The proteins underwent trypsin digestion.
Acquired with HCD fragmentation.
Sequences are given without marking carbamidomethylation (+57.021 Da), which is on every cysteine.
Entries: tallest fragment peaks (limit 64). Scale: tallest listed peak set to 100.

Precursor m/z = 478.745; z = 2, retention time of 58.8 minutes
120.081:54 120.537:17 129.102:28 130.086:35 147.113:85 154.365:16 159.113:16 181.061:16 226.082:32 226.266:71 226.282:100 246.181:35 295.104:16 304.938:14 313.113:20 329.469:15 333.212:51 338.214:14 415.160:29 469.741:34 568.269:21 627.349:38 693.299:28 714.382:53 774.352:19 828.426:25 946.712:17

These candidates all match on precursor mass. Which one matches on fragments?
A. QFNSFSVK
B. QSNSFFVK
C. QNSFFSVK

C (QNSFFSVK). For the b and y ions, the match counts are 4 for A, 4 for B and 6 for C.

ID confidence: confident
Peaks accounted for: 147.11 y1, 246.18 y2, 333.21 y3, 627.35 y5, 714.38 y6, 828.43 y7, 129.10 y1-18, 130.09 y1-17, 226.08 b2-17, 313.11 b3-17, 693.30 b6-18, 469.74 precursor-18^2+, 120.08 Imm-F